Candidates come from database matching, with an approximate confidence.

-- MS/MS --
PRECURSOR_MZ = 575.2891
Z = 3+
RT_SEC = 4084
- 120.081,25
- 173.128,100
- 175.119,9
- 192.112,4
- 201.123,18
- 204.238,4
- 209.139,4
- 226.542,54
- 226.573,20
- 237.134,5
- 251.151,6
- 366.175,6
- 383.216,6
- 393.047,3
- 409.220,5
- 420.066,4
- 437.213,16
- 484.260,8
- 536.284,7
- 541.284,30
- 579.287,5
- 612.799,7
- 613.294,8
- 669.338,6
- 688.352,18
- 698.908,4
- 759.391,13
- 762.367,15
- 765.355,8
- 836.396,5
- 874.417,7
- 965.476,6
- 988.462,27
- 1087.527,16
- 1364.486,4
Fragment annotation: {"y1": 175.119, "y3": 383.216, "y3^2": 192.112, "y4": 484.260, "y5": 541.284, "y6": 688.352, "y7": 759.391, "y8": 874.417, "y9": 988.462, "y10": 1087.527, "y11^2": 612.799, "y12^2": 669.338, "y14^2": 762.367, "b2": 201.123, "b9": 965.476, "a2": 173.128, "int. HV-CO": 209.139, "int. HV": 237.134, "int. LH": 251.151, "int. DLH": 366.175, "int. ADLH": 437.213, "imm. F": 120.081}
Best match: SLADLHVNDAFGTAHR
Match probability: 99%
Modified residues: none
Elemental formula: C74H114N24O24
Precursor error: +1.0 ppm
Neutral mass: 1722.845 Da
Peptide ends: one end was not made by the enzyme

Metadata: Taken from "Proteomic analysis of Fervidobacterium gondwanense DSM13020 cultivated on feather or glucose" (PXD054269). Sample origin: Fervidobacterium gondwanense DSM 13020. Conditions of this sample: strain: DSM 13020; genome: CP126501. Digest: trypsin. For these measurements the instrument was Orbitrap Exploris 480.